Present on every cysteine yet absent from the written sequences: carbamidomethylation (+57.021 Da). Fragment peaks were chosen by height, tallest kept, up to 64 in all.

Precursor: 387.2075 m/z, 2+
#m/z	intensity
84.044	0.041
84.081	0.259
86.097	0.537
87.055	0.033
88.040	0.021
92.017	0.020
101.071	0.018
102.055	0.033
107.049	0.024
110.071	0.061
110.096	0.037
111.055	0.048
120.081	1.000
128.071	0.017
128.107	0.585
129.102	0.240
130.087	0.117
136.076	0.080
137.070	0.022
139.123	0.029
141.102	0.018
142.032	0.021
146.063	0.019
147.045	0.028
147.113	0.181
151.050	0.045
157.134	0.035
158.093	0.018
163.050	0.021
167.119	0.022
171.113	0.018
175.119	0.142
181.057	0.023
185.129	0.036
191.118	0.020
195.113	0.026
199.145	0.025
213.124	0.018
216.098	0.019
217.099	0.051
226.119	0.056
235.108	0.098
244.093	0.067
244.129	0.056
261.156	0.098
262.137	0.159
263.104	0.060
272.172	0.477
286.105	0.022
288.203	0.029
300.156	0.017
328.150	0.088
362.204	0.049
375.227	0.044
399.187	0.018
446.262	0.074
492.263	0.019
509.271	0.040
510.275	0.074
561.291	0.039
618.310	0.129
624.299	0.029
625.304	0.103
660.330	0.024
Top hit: [Acetyl]-LGDAIDK (confidence 90%)
PTMs: acetylation on the N-terminus
Chemical formula: C33H56N8O13
Calculated mass: 772.3967 Da
Error: +4.9 ppm
Share of listed intensity explained: 46%
Protein match: Chymotrypsin inhibitor CI-8A (Q967V9)
Species: Bombyx mori
Precursor neutral mass: 772.400 Da
Residues whose order the peaks leave open: none
What each peak is: {"Imm-K-NH3": 84.081, "Imm-L/I": 86.097, "Imm-D": 88.040, "a1": 128.107, "y1-H2O": 129.102, "y1-NH3": 130.087, "y1": 147.113, "a2": 185.129, "b2-H2O": 195.113, "b2": 213.124, "internal-GDA": 244.093, "y2-H2O": 244.129, "y2": 262.137, "a3": 300.156, "b3": 328.150, "y3": 375.227, "b4": 399.187, "y4": 446.262, "y5": 561.291, "y6": 618.310}

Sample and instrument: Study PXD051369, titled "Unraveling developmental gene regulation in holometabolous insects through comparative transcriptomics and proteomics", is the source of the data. Material from Bombyx mori was analysed. enzyme=trypsin. Acquisition: HCD on Orbitrap Exploris 480.